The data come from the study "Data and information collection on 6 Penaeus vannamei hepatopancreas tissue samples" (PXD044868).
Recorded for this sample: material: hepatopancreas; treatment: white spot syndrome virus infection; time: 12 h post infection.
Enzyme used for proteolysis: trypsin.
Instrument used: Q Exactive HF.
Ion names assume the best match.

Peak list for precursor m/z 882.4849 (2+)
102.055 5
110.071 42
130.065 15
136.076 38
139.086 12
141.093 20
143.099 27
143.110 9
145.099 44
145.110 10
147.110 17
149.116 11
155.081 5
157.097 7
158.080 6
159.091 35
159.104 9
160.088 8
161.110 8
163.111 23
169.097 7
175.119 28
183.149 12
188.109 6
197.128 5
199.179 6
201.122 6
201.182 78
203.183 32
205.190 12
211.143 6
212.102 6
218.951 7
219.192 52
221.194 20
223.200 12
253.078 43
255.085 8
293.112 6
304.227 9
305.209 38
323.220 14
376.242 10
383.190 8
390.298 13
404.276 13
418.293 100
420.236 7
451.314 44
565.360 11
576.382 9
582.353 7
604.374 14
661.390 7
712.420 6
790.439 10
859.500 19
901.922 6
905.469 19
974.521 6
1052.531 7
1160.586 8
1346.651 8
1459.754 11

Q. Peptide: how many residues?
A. It has 9 residues.

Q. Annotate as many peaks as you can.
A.
451.314 → y1+
565.360 → y2+
712.420 → y3+
859.500 → y4+
974.521 → y5+
1160.586 → y7+
1346.651 → y8+
418.293 → b1+
604.374 → b2+
661.390 → b3+
790.439 → b4+
905.469 → b5+
1052.531 → b6+
390.298 → a1+
576.382 → a2+
102.055 → E immonium
159.091 → W immonium
305.209 → tag ion

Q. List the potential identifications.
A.
* (itraq8)-LWGEN(deam)FFNK(itraq8) (secure, 99%)

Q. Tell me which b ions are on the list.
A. b1, b2, b3, b4, b5 and b6.